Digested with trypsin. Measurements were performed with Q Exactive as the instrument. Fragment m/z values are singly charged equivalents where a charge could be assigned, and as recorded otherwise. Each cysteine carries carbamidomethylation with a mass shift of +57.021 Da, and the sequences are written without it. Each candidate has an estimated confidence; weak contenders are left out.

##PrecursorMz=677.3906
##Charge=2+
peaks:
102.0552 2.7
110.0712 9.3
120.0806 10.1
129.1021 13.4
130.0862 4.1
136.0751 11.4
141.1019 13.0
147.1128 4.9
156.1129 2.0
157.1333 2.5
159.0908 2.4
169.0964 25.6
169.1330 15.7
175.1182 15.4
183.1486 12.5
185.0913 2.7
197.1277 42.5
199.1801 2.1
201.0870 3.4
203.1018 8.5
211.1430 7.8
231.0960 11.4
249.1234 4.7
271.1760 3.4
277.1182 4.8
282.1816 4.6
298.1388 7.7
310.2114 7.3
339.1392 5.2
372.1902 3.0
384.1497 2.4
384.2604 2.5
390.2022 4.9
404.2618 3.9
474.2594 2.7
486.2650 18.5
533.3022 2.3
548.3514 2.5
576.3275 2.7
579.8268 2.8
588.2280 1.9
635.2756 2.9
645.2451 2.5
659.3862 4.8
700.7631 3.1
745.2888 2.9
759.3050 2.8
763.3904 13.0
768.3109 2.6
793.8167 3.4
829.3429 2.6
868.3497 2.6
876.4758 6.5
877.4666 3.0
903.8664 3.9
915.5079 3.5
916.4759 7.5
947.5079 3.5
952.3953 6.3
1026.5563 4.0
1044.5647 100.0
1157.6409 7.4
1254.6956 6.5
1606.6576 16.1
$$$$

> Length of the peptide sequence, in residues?
A total of 12 residues.

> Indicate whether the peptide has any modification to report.
No reportable modification.

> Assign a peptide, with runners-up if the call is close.
- VPLPALTEETRK: 99%

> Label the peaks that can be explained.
{"imm(E)": 102.0552, "y1-H2O": 129.1021, "y1-NH3": 130.0862, "int. PA-CO": 141.1019, "y1": 147.1128, "int. PA": 169.0964, "a2": 169.1330, "int. PL-CO": 183.1486, "b2": 197.1277, "int. TE-CO": 203.1018, "int. PL": 211.1430, "int. TE": 231.0960, "int. LPA": 282.1816, "b3": 310.2114, "y3": 404.2618, "y8^2": 474.2594, "y4": 533.3022, "y6": 763.3904, "y7": 876.4758, "y8": 947.5079, "y9-H2O": 1026.5563, "y9": 1044.5647, "y10": 1157.6409, "y11": 1254.6956}

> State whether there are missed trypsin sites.
The sequence shows 1: after R11.